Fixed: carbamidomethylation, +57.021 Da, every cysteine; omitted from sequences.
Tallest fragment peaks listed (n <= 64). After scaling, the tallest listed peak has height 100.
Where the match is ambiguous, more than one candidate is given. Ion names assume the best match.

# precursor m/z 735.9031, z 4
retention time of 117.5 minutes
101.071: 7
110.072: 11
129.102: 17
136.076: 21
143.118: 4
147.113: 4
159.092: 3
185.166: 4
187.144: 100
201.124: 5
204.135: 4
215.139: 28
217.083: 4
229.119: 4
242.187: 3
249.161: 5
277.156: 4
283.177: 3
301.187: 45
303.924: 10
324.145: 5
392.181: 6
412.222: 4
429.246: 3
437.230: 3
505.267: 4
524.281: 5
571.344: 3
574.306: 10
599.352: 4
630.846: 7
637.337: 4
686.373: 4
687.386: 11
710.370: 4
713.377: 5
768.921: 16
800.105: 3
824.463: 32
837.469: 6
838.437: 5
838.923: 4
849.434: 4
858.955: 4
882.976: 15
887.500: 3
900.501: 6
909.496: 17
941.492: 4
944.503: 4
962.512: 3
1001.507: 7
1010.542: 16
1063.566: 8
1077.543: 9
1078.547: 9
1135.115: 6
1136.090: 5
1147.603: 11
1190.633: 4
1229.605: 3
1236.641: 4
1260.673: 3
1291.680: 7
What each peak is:
147.11 → y1
204.14 → y2
301.19 → y3
429.25 → y4
599.35 → y6
824.46 → y8
1010.54 → y9
1147.60 → y10
574.31 → y10^2+
1260.67 → y11
630.85 → y11^2+
687.39 → y12^2+
768.92 → y13^2+
882.98 → y15^2+
1135.12 → y19^2+
837.47 → y21^3+
909.50 → y23^3+
215.14 → b2
900.50 → b8
1063.57 → b9
1291.68 → b11
129.10 → y1-H2O
283.18 → y3-H2O
412.22 → y4-NH3
1190.63 → y20-NH3^2+
637.34 → b11-H2O^2+
187.14 → a2
201.12 → DL-CO internal
217.08 → TD internal
229.12 → DL internal
242.19 → LK internal
249.16 → YL-CO internal
277.16 → YL internal
324.15 → HW internal
392.18 → LDY internal
437.23 → IHW internal
505.27 → LDYL internal
524.28 → PQGLQ internal
101.07 → immonium Q
110.07 → immonium H
136.08 → immonium Y
159.09 → immonium W
Leading candidate: TLTDLKLDYLDLYLIHWPQGLQPGK 99%
Modified residues: none | Share of listed intensity explained: 82% | Bond coverage: 18 of 24 | Protein: Aldose reductase-related protein 2 (Akr1b8, P45377)

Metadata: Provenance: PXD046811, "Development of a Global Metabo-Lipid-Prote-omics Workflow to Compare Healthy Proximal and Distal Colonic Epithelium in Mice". Species: Mus musculus. Sample conditions: genotype: wild type; health: healthy. Protease: trypsin. Spectra from Q Exactive HF-X, fragmentation method HCD.